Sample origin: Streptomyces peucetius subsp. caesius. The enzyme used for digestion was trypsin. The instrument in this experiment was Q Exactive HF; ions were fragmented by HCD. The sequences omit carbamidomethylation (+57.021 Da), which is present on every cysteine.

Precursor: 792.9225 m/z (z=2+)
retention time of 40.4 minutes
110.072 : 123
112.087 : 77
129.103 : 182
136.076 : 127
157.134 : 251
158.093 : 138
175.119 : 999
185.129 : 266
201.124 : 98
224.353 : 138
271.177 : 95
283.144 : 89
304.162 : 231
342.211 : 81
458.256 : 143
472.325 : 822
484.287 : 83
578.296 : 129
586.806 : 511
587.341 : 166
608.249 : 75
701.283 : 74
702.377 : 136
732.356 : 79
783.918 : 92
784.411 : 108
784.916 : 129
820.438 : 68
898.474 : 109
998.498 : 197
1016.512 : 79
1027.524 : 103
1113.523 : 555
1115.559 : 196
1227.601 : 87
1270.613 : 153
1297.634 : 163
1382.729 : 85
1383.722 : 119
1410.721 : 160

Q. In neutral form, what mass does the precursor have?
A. The m/z less the proton mass (1.00728), all multiplied by 2, is 1583.830 Da.

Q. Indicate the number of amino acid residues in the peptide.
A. The peptide has 14 residues.

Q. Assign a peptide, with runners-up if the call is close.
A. ALLDQEGRDDLALR
Match confidence: 99%

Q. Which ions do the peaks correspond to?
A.
  175.12 y1
  472.33 y4
  702.38 y6
  458.26 y8++
  586.81 y10++
  185.13 b2
  998.50 b9
  1113.52 b10
  1297.63 b12
  1410.72 b13
  158.09 y1-NH3
  271.18 y2-NH3
  342.21 y3-NH3
  898.47 y8-NH3
  1027.52 y9-NH3
  578.30 y10-NH3++
  1270.61 y11-NH3
  1382.73 y12-H2O
  157.13 a2
  783.92 parent-H2O++
  784.41 parent-NH3++
  112.09 imm R-NH3
  784.92 parent-NH3++ isotope
  1383.72 y12-H2O isotope